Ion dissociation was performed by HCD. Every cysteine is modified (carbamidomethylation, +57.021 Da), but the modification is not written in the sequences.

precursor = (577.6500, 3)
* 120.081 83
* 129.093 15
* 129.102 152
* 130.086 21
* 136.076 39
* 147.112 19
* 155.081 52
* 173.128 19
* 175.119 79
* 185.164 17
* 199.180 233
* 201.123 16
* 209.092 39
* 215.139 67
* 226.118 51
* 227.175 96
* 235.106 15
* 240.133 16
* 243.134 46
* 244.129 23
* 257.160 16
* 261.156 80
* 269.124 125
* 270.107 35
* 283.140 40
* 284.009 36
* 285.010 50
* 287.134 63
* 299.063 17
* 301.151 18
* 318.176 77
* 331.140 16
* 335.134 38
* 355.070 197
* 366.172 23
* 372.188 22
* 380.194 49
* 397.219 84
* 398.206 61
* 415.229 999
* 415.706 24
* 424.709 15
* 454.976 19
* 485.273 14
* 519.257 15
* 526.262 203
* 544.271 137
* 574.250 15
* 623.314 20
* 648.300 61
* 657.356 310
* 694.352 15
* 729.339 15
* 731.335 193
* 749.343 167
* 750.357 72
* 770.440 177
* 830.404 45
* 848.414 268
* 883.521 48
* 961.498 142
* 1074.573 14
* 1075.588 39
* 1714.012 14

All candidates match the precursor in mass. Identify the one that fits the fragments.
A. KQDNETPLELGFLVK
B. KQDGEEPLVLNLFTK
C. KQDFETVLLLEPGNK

Option C.

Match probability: 99%
Marked peaks: y4 (415.23); y6 (657.36); b7 (848.41); int(LL-CO) (199.18); y5-H2O (526.26); b6-H2O (731.34); y7 (770.44); b6 (749.34); y1-H2O (129.10); b8 (961.50); y5 (544.27); int(PGN) (269.12); int(LL) (227.18); y4-H2O (397.22); b2-H2O^2+ (120.08); y2 (261.16); y3 (318.18); int(LE-CO) (215.14); y4-NH3 (398.21); b5 (648.30); int(PG) (155.08); y8 (883.52); int(LE) (243.13); b7-H2O (830.40); b7-H2O^2+ (415.71); b6-H2O^2+ (366.17); y2-NH3 (244.13); b3 (372.19); y1-NH3 (130.09); int(TV-CO) (173.13); y1 (147.11); y3-NH3 (301.15); int(TV) (201.12); b2 (257.16); b2-NH3 (240.13); b7^2+ (424.71); b4 (519.26); b9 (1074.57)